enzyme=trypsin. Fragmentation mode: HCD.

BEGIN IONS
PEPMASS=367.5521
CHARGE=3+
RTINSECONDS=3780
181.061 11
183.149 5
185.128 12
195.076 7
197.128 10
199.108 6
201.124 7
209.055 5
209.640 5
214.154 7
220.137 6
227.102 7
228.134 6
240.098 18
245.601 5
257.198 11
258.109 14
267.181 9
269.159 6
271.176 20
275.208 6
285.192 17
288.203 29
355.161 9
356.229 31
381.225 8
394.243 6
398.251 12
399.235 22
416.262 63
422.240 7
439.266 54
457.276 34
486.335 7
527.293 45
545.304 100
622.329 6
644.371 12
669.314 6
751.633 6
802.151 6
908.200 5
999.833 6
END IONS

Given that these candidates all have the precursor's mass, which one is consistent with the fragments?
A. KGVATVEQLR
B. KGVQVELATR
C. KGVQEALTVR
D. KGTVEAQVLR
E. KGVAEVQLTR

Select A (KGVATVEQLR).

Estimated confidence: very high, 99%
Fragment assignments: int TV (201.124), b5-H2O++ (220.137), int GVA (228.134), int EQ-H2O (240.098), a3 (257.198), int EQ (258.109), b3-H2O (267.181), y2-NH3 (271.176), b3 (285.192), y2 (288.203), b4 (356.229), y3-H2O (398.251), y3-NH3 (399.235), y3 (416.262), b5-H2O (439.266), b5 (457.276), y4-H2O (527.293), y4 (545.304), y5 (644.371)